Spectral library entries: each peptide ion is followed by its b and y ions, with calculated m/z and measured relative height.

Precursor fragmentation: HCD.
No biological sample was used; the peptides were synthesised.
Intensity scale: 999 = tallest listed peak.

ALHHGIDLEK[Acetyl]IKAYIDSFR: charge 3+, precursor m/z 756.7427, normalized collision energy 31
175.119=180 <y1>
322.187=649 <y2>
409.219=340 <y3>
459.246=190 <b4>
500.267=230 <y8²⁺>
524.246=70 <y4>
578.809=250 <b10²⁺>
637.330=110 <y5>
641.861=120 <y10²⁺>
734.917=80 <b13²⁺>
744.379=90 <b7>
762.925=110 <y12²⁺>
800.394=450 <y6>
820.438=80 <y13²⁺>
857.463=90 <b8>
871.431=919 <y7>
905.491=829 <y15²⁺>
974.020=999 <y16²⁺>
986.505=190 <b9>
999.526=639 <y8>
1112.610=290 <y9>
1156.611=260 <b10>
1269.695=90 <b11>
1282.715=70 <y10>

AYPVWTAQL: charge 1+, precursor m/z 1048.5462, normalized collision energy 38
132.102=40 <y1>
235.108=789 <b2>
260.160=190 <y2>
331.198=80 <y3>
332.160=999 <b3>
431.229=160 <b4>
432.245=20 <y4>
617.308=130 <b5>
718.356=60 <b6>
789.393=20 <b7>

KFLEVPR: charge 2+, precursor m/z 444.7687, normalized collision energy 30
175.119=80 <y1>
272.172=80 <y2>
276.171=70 <b2>
371.240=200 <y3>
389.255=40 <b3>
500.283=290 <y4>
518.297=10 <b4>
613.367=879 <y5>
617.366=30 <b5>
760.435=999 <y6>

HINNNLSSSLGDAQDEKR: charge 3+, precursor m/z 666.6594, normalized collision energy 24
175.119=100 <y1>
251.150=390 <b2>
297.143=110 <b5²⁺>
303.214=170 <y2>
338.175=30 <y5²⁺>
353.685=210 <b6²⁺>
365.193=20 <b3>
373.693=250 <y6²⁺>
397.201=250 <b7²⁺>
431.207=50 <y7²⁺>
432.257=90 <y3>
459.717=170 <y8²⁺>
479.236=30 <b4>
484.233=20 <b9²⁺>
516.259=120 <y9²⁺>
547.283=80 <y4>
559.775=120 <y10²⁺>
569.286=20 <b11²⁺>
593.279=230 <b5>
603.291=100 <y11²⁺>
626.799=30 <b12²⁺>
646.807=100 <y12²⁺>
662.318=30 <b13²⁺>
675.342=120 <y5>
703.350=20 <y13²⁺>
706.363=210 <b6>
746.379=140 <y6>
760.371=50 <y14²⁺>
793.395=110 <b7>
817.392=70 <y15²⁺>
848.382=20 <b16²⁺>
861.406=180 <y7>
874.414=999 <y16²⁺>
880.427=80 <b8>
918.428=789 <y8>
930.956=260 <y17²⁺>
967.459=170 <b9>
1031.512=120 <y9>
1080.543=60 <b10>
1118.544=90 <y10>
1137.565=20 <b11>
1205.576=100 <y11>
1252.592=110 <b12>
1292.608=110 <y12>

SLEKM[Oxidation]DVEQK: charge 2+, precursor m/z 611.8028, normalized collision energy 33
147.113=874 <y1>
201.123=999 <b2>
275.171=500 <y2>
447.223=291 <y7²⁺>
503.282=208 <y4>
511.745=416 <y8²⁺>
568.287=291 <y9²⁺>
618.309=208 <y5>
720.323=291 <b6>
765.345=458 <y6>
819.392=166 <b7>
893.440=583 <y7>
948.434=291 <b8>
1022.482=250 <y8>